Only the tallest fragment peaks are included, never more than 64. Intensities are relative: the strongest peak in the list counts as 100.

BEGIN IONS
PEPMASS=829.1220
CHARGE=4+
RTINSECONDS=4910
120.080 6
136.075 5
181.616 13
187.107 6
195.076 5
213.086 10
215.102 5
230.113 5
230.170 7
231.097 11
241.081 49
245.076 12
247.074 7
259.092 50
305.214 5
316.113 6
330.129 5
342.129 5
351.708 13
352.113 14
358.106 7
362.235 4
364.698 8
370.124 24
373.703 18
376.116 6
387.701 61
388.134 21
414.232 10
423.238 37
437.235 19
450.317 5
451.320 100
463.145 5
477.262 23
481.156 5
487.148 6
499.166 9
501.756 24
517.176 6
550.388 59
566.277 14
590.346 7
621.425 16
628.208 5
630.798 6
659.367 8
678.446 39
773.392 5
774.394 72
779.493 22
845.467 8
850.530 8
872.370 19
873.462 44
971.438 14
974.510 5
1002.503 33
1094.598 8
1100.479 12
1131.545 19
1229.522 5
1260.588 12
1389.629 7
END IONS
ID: (+304.21)-GDLS(+79.97)DVEEEEEEEMDVDEATGAVK(+304.21) (confidence 99%)
Formula: C121[13C]14H216N27[15N]4O60PS
Share of listed intensity explained: 70%
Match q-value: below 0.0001
Protein: Paired amphipathic helix protein Sin3a (SIN3A, Q96ST3)
Protein positions: 829-852
Protein's organism: Homo sapiens
Neutral mass: 3312.459 Da
Explained peaks:
451.32  y1
550.39  y2
621.43  y3
678.45  y4
779.49  y5
850.53  y6
1094.60  y8
362.24  b1
477.26  b2
590.35  b3
872.37  b5
971.44  b6
1100.48  b7
1229.52  b8
659.37  b4-H3PO4
774.39  b5-H3PO4
873.46  b6-H3PO4
1002.50  b7-H3PO4
1131.55  b8-H3PO4
1260.59  b9-H3PO4
1389.63  b10-H3PO4
187.11  int. DV-CO
215.10  int. DV
230.11  int. ATG
231.10  int. EE-CO
241.08  int. EE-H2O
245.08  int. DE
247.07  int. MD
259.09  int. EE
316.11  int. DEA
330.13  int. DVD
358.11  int. EMD-H2O
370.12  int. EEE-H2O
376.12  int. EMD
388.13  int. EEE
517.18  int. EEEE
305.21  intact tag

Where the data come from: The sample was sourced from Homo sapiens. The sample: strain: RPE1; material: cells; tmt mix: wild type and Cdh1 mutant, barasertib and untreated. The protease here was trypsin. For these measurements the instrument was Orbitrap Eclipse and fragmentation was done by HCD.